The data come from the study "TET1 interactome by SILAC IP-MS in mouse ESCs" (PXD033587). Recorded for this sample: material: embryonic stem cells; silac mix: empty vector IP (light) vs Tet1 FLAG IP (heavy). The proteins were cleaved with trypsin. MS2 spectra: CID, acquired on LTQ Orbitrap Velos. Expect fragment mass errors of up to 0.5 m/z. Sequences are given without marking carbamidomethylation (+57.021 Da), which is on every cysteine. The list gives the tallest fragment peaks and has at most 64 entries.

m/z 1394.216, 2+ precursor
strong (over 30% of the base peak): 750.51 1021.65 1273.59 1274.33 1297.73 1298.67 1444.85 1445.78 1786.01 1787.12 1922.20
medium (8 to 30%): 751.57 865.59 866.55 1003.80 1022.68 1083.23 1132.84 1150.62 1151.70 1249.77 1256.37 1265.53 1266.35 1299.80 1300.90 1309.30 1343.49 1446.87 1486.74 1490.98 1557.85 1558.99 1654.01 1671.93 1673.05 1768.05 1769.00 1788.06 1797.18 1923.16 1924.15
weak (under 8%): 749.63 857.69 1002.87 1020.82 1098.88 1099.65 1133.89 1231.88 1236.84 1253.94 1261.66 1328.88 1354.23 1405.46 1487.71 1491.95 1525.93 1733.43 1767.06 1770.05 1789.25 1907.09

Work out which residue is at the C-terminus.
Arginine, written R.

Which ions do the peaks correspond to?
mz,ion
750.51,y5
865.59,y6 +D
1021.65,y8 +GV
1150.62,y9 +E
1297.73,y10 +F
1444.85,y11 +F
1557.85,y12 +L
1671.93,y13 +N
1786.01,y14 +N
1922.20,y15 +K(+8.01)
1273.59,y21++
1309.30,y22++ +A
866.55,b9
1002.87,b10 +K(+8.01)
1490.98,b14
1767.06,b16 +FE
1923.16,b18 +GV
1654.01,y13-H2O
1768.05,y14-H2O
1328.88,y23-H2O++
1098.88,b11-H2O
1099.65,b11-NH3
751.57,y5 M+1
1022.68,y8 M+1
1151.70,y9 M+1
1298.67,y10 M+1
1445.78,y11 M+1
1491.95,b14 M+1
1673.05,y13 M+1
1787.12,y14 M+1
1924.15,b18 M+1

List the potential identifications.
IGAPGVEEIK(+8.01)NNLFFEGVDWEHIR(+10.01) - high

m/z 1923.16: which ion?
m/z: 1923.16 | Ion: b18 | Description: the first 18 residues (IGAPGVEEIKNNLFFEGV), charge 1+